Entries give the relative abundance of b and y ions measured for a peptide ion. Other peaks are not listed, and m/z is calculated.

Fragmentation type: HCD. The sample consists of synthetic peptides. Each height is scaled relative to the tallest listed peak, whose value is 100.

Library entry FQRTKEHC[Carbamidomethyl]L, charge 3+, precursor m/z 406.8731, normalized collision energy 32
132.102 13 y1
216.621 1 b3++
267.145 1 b4++
276.134 7 b2
292.133 41 y2
395.714 3 b6++
429.191 10 y3
432.235 7 b3
464.243 100 b7++
472.243 10 y7++
533.283 2 b4
536.272 36 y8++
544.259 12 b8++
558.234 3 y4
661.378 10 b5
686.329 2 y5
787.377 2 y6
790.421 12 b6
927.480 3 b7

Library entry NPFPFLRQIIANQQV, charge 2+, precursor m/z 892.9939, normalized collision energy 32
118.086 4 y1
212.103 44 b2
246.145 22 y2
359.171 93 b3
374.203 10 y3
488.246 7 y4
500.772 4 b8++
557.314 13 b9++
559.283 5 y5
591.851 3 y10++
613.856 6 b10++
649.374 5 b11++
665.385 3 y11++
672.367 3 y6
706.396 8 b12++
713.912 3 y12++
770.425 11 b13++
834.454 8 b14++
872.478 5 b7
1069.611 14 y9
1113.620 27 b9
1182.695 15 y10
1226.704 47 b10
1297.742 37 b11
1329.764 8 y11
1411.784 26 b12
1426.817 100 y12
1539.843 13 b13
1573.885 9 y13

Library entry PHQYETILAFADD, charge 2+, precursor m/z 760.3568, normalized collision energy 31
134.045 14 y1
235.119 21 b2
249.072 65 y2
320.109 33 y3
363.178 16 b3
378.669 6 b6++
435.211 40 b7++
467.177 26 y4
491.753 81 b8++
526.241 12 b4
527.272 45 b9++
538.214 11 y5
600.806 4 b10++
651.298 4 y6
655.283 23 b5
756.331 41 b6
869.415 89 b7
982.499 58 b8
1053.536 100 b9
1200.605 22 b10
1271.642 6 b11

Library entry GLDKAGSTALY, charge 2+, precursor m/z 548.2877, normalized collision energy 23
171.113 8 b2
182.081 66 y1
286.140 1 b3
295.165 28 y2
365.690 1 b8++
366.202 3 y3
401.209 26 b9++
414.235 2 b4
457.751 19 b10++
463.235 2 y9++
467.250 3 y4
485.272 3 b5
542.293 2 b6
611.304 1 y6
629.325 4 b7
682.341 2 y7
730.373 6 b8
801.410 100 b9
810.436 3 y8
914.494 77 b10
925.463 17 y9

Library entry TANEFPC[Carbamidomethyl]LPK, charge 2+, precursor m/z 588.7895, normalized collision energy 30
147.113 16 y1
173.092 31 b2
244.166 28 y2
287.135 9 b3
307.670 3 y5++
357.250 7 y3
381.204 2 y6++
416.178 12 b4
502.747 2 y8++
517.280 7 y4
538.266 1 y9++
563.246 3 b5
614.333 100 y5
761.401 51 y6
890.444 20 y7
1004.487 46 y8
1075.524 3 y9

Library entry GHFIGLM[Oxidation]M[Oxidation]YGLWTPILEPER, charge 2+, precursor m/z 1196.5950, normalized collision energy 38
175.119 17 y1
195.088 92 b2
342.156 100 b3
401.214 38 y3
455.240 8 b4
512.262 16 b5
530.257 8 y4
625.346 11 b6
643.341 9 y5
756.425 1 y6
772.381 4 b7
853.478 38 y7
919.416 1 b8
954.525 12 y8
1140.605 12 y9
1253.689 5 y10
1310.710 12 y11
1473.774 5 y12

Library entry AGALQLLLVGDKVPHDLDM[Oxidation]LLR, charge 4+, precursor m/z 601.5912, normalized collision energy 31
129.066 62 b2
175.119 16 y1
200.103 80 b3
288.203 3 y2
313.187 36 b4
401.287 4 y3
441.246 11 b5
451.583 3 y11+++
508.933 9 y13+++
514.763 11 y8++
541.956 19 y14+++
548.323 19 y4
554.330 16 b6
563.290 62 y9++
579.650 22 y15+++
612.824 8 y10++
617.345 20 y16+++
655.040 34 y17+++
663.349 14 y5
667.414 12 b7
676.871 22 y11++
697.726 19 y18+++
734.385 11 y12++
735.421 20 y19+++
759.100 9 y20+++
762.896 100 y13++
776.433 18 y6
778.107 15 y21+++
812.430 91 y14++
868.972 80 y15++
891.460 24 y7
925.514 54 y16++
982.056 28 y17++
1028.519 7 y8
1046.085 4 y18++
1125.572 96 y9
1224.641 5 y10
1524.784 1 y13

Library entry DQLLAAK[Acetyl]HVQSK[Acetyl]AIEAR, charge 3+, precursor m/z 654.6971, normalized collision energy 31
175.119 5 y1
244.093 100 b2
246.156 13 y2
357.177 41 b3
375.199 9 y3
488.283 3 y4
541.298 2 b5
559.320 9 y5
590.825 33 y10++
675.878 26 y11++
711.397 34 y12++
729.425 6 y6
737.904 6 b13++
746.915 98 y13++
782.441 3 b7
794.446 3 b14++
803.457 91 y14++
816.457 17 y7
859.999 63 y15++
944.516 37 y8
1043.584 26 y9
1180.643 21 y10

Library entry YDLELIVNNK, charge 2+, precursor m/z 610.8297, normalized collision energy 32
147.113 14 y1
261.156 27 y2
279.098 100 b2
375.199 61 y3
392.182 37 b3
474.267 77 y4
521.224 27 b4
587.351 54 y5
700.435 83 y6
829.478 52 y7
942.562 39 y8
1057.589 21 y9

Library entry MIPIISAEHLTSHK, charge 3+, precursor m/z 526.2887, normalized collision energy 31
147.113 31 y1
245.132 26 b2
284.172 3 y2
426.222 4 y7++
472.251 7 y4
505.257 25 y9++
553.307 12 b10++
561.799 82 y10++
585.336 13 y5
618.341 27 y11++
666.867 100 y12++
722.394 14 y6
851.437 6 y7
922.474 13 y8
1009.506 28 y9
1122.590 22 y10

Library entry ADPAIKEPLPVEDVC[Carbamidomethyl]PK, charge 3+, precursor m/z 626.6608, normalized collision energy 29
187.071 8 b2
244.166 11 y2
284.124 3 b3
355.161 7 b4
404.196 9 y3
411.721 6 b8++
472.231 100 y8++
503.265 10 y4
516.790 2 b10++
618.292 13 y5
705.869 7 y12++
725.383 10 b7
747.334 52 y6
762.411 5 y13++
797.929 4 y14++
822.436 5 b8
935.520 19 b9
943.455 63 y8
1153.592 12 y10
1282.635 3 y11

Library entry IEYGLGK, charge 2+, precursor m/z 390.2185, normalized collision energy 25
147.113 3 y1
204.134 17 y2
243.134 36 b2
317.218 6 y3
374.240 16 y4
463.219 1 b4
537.303 100 y5
666.346 63 y6